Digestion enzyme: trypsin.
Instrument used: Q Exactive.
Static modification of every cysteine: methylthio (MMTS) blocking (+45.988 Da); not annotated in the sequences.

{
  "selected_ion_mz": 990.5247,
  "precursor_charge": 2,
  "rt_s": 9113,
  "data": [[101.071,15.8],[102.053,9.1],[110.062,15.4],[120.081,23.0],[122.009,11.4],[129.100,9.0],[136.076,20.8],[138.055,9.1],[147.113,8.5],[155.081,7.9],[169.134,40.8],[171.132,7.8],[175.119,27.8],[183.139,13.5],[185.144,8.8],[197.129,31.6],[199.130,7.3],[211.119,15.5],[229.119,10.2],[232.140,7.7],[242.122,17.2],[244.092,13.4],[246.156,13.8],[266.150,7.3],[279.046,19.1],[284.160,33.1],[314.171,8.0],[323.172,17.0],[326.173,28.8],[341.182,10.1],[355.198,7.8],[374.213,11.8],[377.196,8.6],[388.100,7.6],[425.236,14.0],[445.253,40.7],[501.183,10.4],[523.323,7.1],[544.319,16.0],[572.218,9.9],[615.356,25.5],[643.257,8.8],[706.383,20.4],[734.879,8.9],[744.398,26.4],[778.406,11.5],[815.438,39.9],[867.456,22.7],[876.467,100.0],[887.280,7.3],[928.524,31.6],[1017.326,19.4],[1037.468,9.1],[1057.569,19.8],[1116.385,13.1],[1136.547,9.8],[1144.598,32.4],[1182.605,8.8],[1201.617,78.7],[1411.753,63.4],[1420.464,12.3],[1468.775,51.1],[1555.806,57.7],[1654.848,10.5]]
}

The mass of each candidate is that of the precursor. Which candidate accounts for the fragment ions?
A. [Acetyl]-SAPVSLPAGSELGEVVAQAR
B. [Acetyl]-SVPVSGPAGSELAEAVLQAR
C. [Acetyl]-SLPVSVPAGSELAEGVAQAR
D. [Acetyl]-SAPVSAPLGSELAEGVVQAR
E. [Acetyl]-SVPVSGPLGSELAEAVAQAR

E, peptide [Acetyl]-SVPVSGPLGSELAEAVAQAR. b and y ions matched in the spectrum: 5 for A, 14 for B, 5 for C, 3 for D and 22 for E.

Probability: 99%
Peak annotations:
* 876.467 = y18++
* 1201.617 = y12
* 1411.753 = y14
* 1555.806 = y16
* 1468.775 = y15
* 169.134 = VP-CO internal
* 445.253 = y4
* 815.438 = y8
* 284.160 = PVS internal
* 1144.598 = y11
* 197.129 = VP internal
* 928.524 = y9
* 326.173 = b3
* 175.119 = y1
* 744.398 = y7
* 615.356 = y6
* 867.456 = y18-H2O++
* 706.383 = y14++
* 1057.569 = y10
* 544.319 = y5
* 101.071 = immonium Q
* 425.236 = b4
* 246.156 = y2
* 374.213 = y3
* 778.406 = y16++
* 229.119 = b2
* 341.182 = PVSG internal
* 102.053 = a1
* 734.879 = y15++
* 314.171 = ELA internal
* 155.081 = GP internal
* 355.198 = SGPL internal
* 266.150 = PVS-H2O internal